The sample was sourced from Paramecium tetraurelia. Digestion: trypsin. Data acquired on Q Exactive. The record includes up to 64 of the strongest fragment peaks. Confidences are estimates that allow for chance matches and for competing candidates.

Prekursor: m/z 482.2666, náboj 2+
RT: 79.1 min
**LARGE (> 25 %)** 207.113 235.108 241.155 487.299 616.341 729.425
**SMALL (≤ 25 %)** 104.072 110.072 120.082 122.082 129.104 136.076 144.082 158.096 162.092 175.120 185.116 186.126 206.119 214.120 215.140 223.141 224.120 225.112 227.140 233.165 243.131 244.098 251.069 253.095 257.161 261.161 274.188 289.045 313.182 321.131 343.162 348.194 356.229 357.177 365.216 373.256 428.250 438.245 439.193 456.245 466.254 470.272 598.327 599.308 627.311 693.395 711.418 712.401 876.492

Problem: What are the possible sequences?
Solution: SFLENVVR - 99%

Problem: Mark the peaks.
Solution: y1 at 175.120 | y2 at 274.188 | y3 at 373.256 | y4 at 487.299 | y5 at 616.341 | y6 at 729.425 | y6 2+ at 365.216 | y7 at 876.492 | b2 at 235.108 | b3 at 348.194 | y2-NH3 at 257.161 | y3-NH3 at 356.229 | y4-NH3 at 470.272 | y5-H2O at 598.327 | y5-NH3 at 599.308 | y6-H2O at 711.418 | y6-NH3 at 712.401 | a2 at 207.113 | internal NV-CO at 186.126 | internal NV at 214.120 | internal FL-CO at 233.165 | internal FL at 261.161 | internal ENV at 343.162 | internal LEN at 357.177 | internal LENV at 456.245 | imm F at 120.082

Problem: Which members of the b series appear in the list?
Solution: b2 and b3.

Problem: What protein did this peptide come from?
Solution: Histone H4 (GSPATT00001397001, A0BIZ4), residues 60 to 67; number of other genes with the same peptide: 2.